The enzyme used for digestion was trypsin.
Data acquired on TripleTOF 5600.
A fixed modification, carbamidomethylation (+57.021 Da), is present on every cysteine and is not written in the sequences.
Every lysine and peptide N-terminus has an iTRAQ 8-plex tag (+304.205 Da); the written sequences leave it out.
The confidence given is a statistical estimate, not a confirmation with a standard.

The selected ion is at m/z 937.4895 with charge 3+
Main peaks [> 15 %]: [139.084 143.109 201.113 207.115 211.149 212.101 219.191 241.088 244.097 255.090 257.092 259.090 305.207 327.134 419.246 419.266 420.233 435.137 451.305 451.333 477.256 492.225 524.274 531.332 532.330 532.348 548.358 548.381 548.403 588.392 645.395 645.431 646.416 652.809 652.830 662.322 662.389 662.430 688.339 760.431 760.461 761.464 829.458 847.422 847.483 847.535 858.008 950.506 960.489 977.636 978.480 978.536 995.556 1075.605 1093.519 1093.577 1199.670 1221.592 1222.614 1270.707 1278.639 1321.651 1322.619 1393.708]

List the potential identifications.
NLIDSMDQTAFAGFSFVNPK
Conf.: very strong, 99%

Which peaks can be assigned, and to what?
y(2) at 548.381, y(3) at 662.430, y(8) at 1199.670, y(9) at 1270.707, b(1) at 419.266, b(2) at 532.348, b(3) at 645.431, b(4) at 760.461, b(5) at 847.483, b(6) at 978.536, b(7) at 1093.577, b(8) at 1221.592, b(10) at 1393.708, y(3)-17 at 645.395, b(5)-18 at 829.458

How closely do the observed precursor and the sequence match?
Expected m/z 937.4930; deviation -3.7 ppm.

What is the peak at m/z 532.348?
m/z 532.348 represents b(2), namely the first 2 residues (NL), charge 1+.

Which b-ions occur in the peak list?
b1, b2, b3, b4, b5, b6, b7, b8 and b10.

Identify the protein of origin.
protein kinase C (PRKCQ, A0ABI7YZR1), residues 686 to 705.